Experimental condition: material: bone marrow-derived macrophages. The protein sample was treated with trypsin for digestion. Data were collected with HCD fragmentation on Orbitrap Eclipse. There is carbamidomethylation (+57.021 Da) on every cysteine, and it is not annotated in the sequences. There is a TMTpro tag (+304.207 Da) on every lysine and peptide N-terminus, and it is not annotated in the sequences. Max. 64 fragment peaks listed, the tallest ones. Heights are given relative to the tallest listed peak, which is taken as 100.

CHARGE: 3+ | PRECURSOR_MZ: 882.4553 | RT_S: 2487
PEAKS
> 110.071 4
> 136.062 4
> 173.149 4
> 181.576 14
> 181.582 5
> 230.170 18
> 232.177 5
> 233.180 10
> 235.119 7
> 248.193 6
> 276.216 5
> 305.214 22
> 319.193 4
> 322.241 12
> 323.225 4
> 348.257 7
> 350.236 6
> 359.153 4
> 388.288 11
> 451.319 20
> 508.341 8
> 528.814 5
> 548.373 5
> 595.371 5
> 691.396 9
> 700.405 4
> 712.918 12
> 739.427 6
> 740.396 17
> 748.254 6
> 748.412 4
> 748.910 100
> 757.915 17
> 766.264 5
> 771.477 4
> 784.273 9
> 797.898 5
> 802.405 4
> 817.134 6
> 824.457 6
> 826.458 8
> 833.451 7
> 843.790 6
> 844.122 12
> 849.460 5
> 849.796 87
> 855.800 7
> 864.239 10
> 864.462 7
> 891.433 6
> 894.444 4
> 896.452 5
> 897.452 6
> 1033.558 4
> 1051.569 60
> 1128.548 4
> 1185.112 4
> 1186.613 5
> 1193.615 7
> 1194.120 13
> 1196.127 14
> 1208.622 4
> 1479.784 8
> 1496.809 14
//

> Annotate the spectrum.
451.319: y1; 508.341: y2; 595.371: y3; 739.427: y5; 826.458: y6; 1051.569: y8; 323.225: b3^2; 797.898: b11^2; 1033.558: y8-H2O; 771.477: b5-H3PO4; 528.814: b7-H3PO4^2; 691.396: b10-H3PO4^2; 1496.809: b11-H3PO4; 748.910: b11-H3PO4^2; 849.796: precursor-H3PO4^3; 305.214: tag ion

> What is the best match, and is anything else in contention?
IRAGS[+79.9663]REPVEDPQSGSSGK, probability 0.99

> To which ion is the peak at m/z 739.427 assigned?
The ion observed at m/z 739.427 is y5. It represents the last 5 residues (GSSGK), charge 1+.

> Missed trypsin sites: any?
2 skipped, after R2 and R6.

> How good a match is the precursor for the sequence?
Calculated m/z 882.4562 implies an error of -1.0 ppm.